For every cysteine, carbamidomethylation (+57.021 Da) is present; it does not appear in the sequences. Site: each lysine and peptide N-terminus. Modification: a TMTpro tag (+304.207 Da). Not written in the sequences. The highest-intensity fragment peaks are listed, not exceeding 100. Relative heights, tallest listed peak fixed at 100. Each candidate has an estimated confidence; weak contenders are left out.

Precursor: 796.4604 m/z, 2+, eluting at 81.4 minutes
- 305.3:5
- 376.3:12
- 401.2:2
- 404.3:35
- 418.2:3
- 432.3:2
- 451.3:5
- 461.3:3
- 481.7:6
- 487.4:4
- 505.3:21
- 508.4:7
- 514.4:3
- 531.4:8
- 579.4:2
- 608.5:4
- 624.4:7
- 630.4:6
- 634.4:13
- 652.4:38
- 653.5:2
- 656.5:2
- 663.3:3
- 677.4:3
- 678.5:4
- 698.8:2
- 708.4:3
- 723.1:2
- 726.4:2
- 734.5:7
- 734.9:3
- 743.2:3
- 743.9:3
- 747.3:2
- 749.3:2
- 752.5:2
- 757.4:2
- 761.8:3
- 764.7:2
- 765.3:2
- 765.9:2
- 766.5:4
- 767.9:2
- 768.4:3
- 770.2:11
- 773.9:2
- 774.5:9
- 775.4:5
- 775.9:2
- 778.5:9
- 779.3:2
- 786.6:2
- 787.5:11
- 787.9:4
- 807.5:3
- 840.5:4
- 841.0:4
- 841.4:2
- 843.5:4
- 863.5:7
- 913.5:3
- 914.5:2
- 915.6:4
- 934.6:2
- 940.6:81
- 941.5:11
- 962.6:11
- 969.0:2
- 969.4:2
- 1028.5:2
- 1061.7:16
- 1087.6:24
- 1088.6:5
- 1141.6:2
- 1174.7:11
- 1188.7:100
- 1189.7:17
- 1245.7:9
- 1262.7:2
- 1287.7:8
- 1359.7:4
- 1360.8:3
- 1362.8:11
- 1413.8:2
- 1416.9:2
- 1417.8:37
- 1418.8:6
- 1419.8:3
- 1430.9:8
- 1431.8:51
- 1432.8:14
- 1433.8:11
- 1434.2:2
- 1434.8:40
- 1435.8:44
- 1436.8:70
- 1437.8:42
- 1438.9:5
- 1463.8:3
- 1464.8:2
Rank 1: VTFPGGVVLAGDR
How sure: almost certain, 99%
Alternative assignments: n/a
Molecular formula: C66[13C]7H119N17[15N]2O20; Precursor error: +0.5 ppm; Bonds covered: 10 of 12; From protein: Proteasome subunit beta (prcB, A0A291Q4S4); Protein positions: 36-48; Species: Streptomyces formicae; Neutral mass: 1590.906 Da
Interpreted peaks: {"376.3": "a1", "401.2": "y4-NH3", "404.3": "b1", "418.2": "y4", "487.4": "b2-H2O", "505.3": "b2", "514.4": "y5-NH3", "531.4": "y5", "624.4": "a3", "630.4": "y6", "634.4": "b3-H2O", "652.4": "b3", "653.5": "b3 iso1", "768.4": "y8-H2O", "778.5": "a5", "787.5": "prec-H2O++", "843.5": "y9", "863.5": "b6", "940.6": "y10", "941.5": "y10 iso1", "962.6": "b7", "1061.7": "b8", "1087.6": "y11", "1088.6": "y11 iso1", "1174.7": "b9", "1188.7": "y12", "1189.7": "y12 iso1", "1245.7": "b10", "1417.8": "b12", "1418.8": "b12 iso1"}

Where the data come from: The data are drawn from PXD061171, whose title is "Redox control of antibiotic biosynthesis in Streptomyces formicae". The sample was obtained from Streptomyces formicae. The sample: material: whole-cell biomass; medium: SFM agar; time: 5 days growth. Proteins were proteolysed with trypsin. Spectra were acquired by CID fragmentation; the instrument was Orbitrap Eclipse. Fragments were measured at unit resolution, so match them within 0.5 m/z.